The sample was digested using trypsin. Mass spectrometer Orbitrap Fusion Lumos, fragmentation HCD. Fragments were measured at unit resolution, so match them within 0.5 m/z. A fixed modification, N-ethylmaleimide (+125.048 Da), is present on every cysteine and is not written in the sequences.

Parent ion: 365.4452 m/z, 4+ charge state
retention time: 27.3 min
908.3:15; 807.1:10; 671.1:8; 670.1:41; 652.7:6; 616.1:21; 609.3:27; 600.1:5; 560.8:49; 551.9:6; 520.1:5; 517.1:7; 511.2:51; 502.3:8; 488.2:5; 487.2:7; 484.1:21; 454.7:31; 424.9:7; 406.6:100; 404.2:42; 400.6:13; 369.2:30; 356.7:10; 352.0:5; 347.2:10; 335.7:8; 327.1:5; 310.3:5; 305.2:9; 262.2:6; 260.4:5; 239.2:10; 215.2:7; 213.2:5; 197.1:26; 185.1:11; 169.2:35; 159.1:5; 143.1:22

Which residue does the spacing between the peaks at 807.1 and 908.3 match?
Measured gap 101.2 versus residue mass 101.0: a match to threonine (T).

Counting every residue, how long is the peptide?
Number of residues: 13.

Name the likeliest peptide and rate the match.
AAVPVITHWDHGR (confidence 0.99)

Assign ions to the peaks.
369.2: y3 +HGR, 185.1: y3 2+, 484.1: y4 +D, 670.1: y5 +W, 807.1: y6 +H, 404.2: y6 2+, 908.3: y7 +T, 454.7: y7 2+, 511.2: y8 2+ +I, 560.8: y9 2+ +V, 609.3: y10 2+ +P, 406.6: y10 3+, 143.1: b2 +AA, 215.2: y2-NH3, 352.0: y3-NH3, 502.3: y8-H2O 2+, 551.9: y9-H2O 2+, 159.1: imm(W), 671.1: y5 isotope

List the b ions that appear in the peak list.
b2.

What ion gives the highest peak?
m/z 406.6 is y10 3+: the last 10 residues (PVITHWDHGR), charge 3+.